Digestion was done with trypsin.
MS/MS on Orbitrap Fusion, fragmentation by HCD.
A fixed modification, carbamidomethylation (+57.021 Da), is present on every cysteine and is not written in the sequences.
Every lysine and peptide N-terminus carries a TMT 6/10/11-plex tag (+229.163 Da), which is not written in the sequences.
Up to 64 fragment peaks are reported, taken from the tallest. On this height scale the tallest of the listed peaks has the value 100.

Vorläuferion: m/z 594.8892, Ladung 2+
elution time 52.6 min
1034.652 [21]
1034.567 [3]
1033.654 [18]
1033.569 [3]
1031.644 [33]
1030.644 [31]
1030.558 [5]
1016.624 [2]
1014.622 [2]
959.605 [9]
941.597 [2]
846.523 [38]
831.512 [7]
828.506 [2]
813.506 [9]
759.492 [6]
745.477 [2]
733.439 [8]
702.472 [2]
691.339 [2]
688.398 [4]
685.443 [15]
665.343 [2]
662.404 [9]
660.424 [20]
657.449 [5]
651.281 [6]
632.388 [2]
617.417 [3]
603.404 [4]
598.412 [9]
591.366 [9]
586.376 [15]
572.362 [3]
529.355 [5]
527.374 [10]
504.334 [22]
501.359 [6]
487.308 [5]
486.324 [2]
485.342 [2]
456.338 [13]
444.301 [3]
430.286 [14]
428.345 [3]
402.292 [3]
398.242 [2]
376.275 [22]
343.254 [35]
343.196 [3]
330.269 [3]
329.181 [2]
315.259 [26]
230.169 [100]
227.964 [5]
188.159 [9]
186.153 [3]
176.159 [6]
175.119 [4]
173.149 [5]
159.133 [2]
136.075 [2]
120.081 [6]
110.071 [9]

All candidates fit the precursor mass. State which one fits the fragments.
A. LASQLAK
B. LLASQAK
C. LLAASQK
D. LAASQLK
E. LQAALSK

LLAASQK, listed as C. The b and y ion matches total 4 for A, 8 for B, 12 for C, 6 for D and 4 for E.

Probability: 99%
Identified fragments:
230.169	intact tag
315.259	a1
343.196	int. LAAS
343.254	b1
376.275	y1
428.345	a2
456.338	b2
486.324	y2-H2O
487.308	y2-NH3
504.334	y2
527.374	b3
586.376	p-NH3(2+)
591.366	y3
598.412	b4
657.449	a5
662.404	y4
685.443	b5
733.439	y5
813.506	b6
828.506	y6-H2O
846.523	y6